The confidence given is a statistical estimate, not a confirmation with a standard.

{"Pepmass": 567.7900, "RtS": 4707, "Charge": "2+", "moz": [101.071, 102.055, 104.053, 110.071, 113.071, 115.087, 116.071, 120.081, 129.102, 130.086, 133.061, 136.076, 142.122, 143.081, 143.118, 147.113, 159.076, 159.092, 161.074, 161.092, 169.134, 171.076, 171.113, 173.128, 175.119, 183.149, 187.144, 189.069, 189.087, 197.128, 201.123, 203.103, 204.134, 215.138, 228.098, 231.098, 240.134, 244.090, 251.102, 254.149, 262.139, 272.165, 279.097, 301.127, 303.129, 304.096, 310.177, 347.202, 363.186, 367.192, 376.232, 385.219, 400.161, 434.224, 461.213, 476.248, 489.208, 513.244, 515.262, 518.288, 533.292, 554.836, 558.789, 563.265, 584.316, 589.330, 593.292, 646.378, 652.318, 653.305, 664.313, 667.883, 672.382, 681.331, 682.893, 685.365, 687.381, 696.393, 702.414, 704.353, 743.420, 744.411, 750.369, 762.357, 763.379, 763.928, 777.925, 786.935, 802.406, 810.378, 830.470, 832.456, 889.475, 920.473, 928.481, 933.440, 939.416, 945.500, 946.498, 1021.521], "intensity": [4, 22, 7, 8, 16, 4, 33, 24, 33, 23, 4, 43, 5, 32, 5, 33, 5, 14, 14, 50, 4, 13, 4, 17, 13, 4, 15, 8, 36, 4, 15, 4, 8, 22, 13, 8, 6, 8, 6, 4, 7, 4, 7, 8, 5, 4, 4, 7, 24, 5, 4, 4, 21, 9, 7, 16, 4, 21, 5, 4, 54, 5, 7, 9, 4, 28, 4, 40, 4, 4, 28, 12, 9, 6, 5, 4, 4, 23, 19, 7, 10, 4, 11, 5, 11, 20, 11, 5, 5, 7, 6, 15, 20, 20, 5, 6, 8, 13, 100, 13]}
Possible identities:
1. STGGWLGITDK, 99%
Modifications: none | Chemical formula: C50H79N13O17 | Monoisotopic mass: 1133.5717 Da | Matched intensity: 38% | Bond coverage: 8 of 10 | Precursor neutral mass: 1133.565 Da | Order not fixed by the main ion series: S1-T2, G7-I8
Assigned peaks:
mz,ion
129.10,y1-H2O+
130.09,y1-NH3+
147.11,y1+
159.09,immonium W
161.09,a2+
171.08,b2-H2O+
189.09,b2+
228.10,b3-H2O+
262.14,y2+
301.13,internal-GGW
303.13,b4+
363.19,y3+
461.21,a5+
489.21,b5+
533.29,y5+
558.79,prec-H2O++
646.38,y6+
832.46,y7+
889.48,y8+
928.48,y9-H2O+
946.50,y9+
Likely also present: DFHIPAEEVTETEGK (3+), giving y2+ 204.13, b3+ 400.16, y4+ 434.22, b4+ 513.24, y5+ 563.27, y6+ 664.31, b6+ 681.33, y7+ 763.38, b7+ 810.38, b8+ 939.42

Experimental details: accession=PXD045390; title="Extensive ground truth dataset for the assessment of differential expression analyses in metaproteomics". Peptides were produced with trypsin as the protease. Fragmentation by HCD; spectra measured on Orbitrap Exploris 480.